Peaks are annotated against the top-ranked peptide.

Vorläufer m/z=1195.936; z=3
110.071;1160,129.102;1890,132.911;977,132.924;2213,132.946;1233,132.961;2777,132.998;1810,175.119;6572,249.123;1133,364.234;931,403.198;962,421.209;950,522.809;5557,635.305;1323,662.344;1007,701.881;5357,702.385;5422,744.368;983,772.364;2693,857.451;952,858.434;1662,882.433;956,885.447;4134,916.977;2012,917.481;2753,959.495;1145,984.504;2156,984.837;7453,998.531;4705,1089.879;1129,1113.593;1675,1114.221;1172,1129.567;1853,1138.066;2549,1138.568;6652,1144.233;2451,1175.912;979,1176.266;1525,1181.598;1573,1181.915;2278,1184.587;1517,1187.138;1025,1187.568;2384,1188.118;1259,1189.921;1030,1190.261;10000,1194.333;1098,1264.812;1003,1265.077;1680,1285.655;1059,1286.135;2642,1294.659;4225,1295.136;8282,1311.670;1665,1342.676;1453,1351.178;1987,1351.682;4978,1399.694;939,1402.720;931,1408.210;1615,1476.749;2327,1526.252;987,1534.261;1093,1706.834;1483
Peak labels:
  110.07 Imm-H
  175.12 y1
  249.12 b2
  364.23 HII internal
  403.20 b4-H2O
  421.21 b4
  522.81 y8++
  635.31 b6
  701.88 y12++
  702.39 y12++ 13C
  744.37 a7
  772.36 b7
  857.45 a8
  885.45 b8
  916.98 y16++
  917.48 y16++ 13C
  998.53 b9
  1138.07 y20++
  1138.57 y20++ 13C
  1189.92 precursor-H2O+++
  1190.26 precursor-NH3+++
  1311.67 b12
  1351.18 y24++
  1351.68 y24++ 13C
Top hit: TFATVDHIIPTDNQAEPFADATADAMIRELRR
Confidence in the match: 90%
Calculated monoisotopic mass: 3584.7682 Da
Matched intensity: 50%
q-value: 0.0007
Protein match: 3-isopropylmalate dehydratase large subunit (leuC, B2UPW8)
Residues: 57-88
Taxon: Akkermansia muciniphila
Neutral mass: 3584.786 Da

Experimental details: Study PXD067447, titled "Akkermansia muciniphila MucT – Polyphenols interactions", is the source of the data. Biological source: Akkermansia muciniphila ATCC BAA-835. Sample conditions: strain: MucT (ATCC BAA-835); material: cells; medium: basal medium; treatment: vehicle control; time: 12 h. Digested with trypsin. How were the spectra acquired? On Orbitrap Exploris 480, using HCD.